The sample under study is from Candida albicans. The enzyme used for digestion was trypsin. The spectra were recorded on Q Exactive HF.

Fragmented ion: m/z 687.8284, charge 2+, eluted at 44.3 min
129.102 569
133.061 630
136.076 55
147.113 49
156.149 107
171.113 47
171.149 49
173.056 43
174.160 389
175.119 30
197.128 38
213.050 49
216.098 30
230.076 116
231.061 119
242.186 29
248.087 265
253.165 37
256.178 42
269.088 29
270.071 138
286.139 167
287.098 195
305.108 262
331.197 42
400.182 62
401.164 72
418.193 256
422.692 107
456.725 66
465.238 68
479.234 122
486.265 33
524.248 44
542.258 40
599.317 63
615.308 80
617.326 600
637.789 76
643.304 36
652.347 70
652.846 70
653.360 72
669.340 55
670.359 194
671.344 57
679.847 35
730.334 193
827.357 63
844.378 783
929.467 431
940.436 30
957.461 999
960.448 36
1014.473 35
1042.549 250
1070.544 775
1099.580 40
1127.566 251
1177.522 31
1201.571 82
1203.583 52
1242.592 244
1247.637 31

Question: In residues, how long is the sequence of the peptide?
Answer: Peptide length = 12 residues.

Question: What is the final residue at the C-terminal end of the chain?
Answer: Asparagine, symbol N.

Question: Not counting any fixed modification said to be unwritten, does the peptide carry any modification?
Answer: Modifications to report: none.

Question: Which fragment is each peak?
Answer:
y1: 133.06
y2: 248.09
y3: 305.11
y4: 418.19
b4: 486.27
b5: 615.31
b6: 730.33
b7: 844.38
b7++: 422.69
b8: 957.46
b8++: 479.23
b9: 1070.54
b10: 1127.57
b11: 1242.59
y2-H2O: 230.08
y2-NH3: 231.06
y3-H2O: 287.10
y4-H2O: 400.18
y4-NH3: 401.16
b2-NH3: 253.17
b7-NH3: 827.36
b8-NH3: 940.44
a8: 929.47
a9: 1042.55
internal LG: 171.11
internal GD: 173.06
internal LGD: 286.14

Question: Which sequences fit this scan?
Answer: IRESEDNILGDN
Confidence: almost certain